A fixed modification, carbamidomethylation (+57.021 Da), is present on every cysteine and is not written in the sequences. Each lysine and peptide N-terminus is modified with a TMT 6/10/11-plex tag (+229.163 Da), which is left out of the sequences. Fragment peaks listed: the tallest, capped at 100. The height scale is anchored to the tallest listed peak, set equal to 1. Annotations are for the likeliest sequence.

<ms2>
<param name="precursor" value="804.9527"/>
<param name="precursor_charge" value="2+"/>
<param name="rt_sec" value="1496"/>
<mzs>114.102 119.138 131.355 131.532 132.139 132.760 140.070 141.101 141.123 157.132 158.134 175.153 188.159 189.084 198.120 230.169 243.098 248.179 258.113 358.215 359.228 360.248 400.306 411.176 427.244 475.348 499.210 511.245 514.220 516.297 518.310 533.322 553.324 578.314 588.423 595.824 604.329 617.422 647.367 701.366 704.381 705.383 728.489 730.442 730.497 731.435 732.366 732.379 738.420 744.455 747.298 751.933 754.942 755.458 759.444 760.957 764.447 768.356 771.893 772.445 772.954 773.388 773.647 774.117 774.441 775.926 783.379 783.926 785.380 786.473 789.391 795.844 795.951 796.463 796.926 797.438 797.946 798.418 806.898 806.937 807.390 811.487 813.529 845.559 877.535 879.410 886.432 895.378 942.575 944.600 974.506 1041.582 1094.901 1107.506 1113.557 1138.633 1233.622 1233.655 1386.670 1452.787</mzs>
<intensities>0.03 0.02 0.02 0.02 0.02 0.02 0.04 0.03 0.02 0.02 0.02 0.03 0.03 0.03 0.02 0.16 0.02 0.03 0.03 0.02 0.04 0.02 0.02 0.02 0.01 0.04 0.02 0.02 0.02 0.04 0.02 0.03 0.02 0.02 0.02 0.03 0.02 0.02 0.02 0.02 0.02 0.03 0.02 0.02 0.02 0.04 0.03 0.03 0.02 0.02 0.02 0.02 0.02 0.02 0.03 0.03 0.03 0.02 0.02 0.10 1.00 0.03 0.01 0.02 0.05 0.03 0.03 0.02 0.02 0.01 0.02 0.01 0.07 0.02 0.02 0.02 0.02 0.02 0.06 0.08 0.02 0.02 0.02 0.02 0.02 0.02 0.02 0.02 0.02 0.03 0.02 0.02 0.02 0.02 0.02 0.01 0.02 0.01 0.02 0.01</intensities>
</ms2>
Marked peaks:
mz,ion
475.348,y2
588.423,y3
730.497,y5
877.535,y6
516.297,b4
732.366,b6
879.410,b7
1233.622,b11
942.575,y7-CH4SO
1233.655,y10-H2O
427.244,b3-H2O
772.954,precursor-CH4SO++
795.951,precursor-H2O++
230.169,cleaved tag
Match: AGSASEM[Oxidation]AALVK - 90%
Formula: C63[13C]8H123N15[15N]2O22S | Calculated monoisotopic mass: 1607.8958 Da | Mass error: -3.1 ppm | Intensity explained: 42% | Bonds covered: 6 of 11 | Measured neutral mass: 1607.891 Da | Residues whose order the peaks leave open: A1-A4, S5-E6

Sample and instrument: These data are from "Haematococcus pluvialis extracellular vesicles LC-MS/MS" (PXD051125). Sample details: organism: Haematococcus pluvialis; material: extracellular vesicles from culture medium; treatment: high light (350 µmol/m2/s) and sodium acetate (45 mM) stress; extract: exosome protein extraction kit, tryptic peptides; method: TMT labelling, HPLC fractionation, LC-MS/MS. The proteins underwent trypsin digestion.